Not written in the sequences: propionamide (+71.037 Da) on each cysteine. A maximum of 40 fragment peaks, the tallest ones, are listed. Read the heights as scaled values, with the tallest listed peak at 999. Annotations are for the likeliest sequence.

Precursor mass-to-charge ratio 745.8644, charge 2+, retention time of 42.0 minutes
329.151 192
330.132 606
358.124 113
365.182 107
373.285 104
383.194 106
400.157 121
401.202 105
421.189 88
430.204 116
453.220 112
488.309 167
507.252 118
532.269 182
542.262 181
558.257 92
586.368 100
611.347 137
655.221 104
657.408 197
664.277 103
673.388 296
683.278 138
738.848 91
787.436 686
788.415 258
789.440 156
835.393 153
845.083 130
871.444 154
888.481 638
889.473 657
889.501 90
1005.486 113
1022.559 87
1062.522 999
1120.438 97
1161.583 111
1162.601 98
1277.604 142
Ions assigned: 373.285 y3 +LIK, 488.309 y4 +D, 673.388 y6 +GQ, 787.436 y7 +N, 888.481 y8 +T, 1062.522 y9 +C, 1161.583 y10 +V, 330.132 b3 +VN[Deamidated]D, 871.444 y8-NH3
Likeliest peptide: VN[Deamidated]DVCTNGQDLIK
ID confidence: 75%
Neutral mass: 1489.714 Da

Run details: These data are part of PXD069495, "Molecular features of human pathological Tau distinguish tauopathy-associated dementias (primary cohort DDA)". The sample was sourced from Homo sapiens. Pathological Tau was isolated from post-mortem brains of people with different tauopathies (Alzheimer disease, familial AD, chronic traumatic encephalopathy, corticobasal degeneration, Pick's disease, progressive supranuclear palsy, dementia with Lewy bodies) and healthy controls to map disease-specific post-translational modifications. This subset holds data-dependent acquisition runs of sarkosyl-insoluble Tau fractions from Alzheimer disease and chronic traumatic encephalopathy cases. Cortex homogenised, sarkosyl-insoluble fraction isolated by ultracentrifugation, FASP trypsin digestion with acrylamide alkylation, C18 desalting; nanoElute C18 90 min gradient on timsTOF Pro in DDA-PASEF mode. Proteolysis was carried out with trypsin. For these measurements the instrument was timsTOF Pro.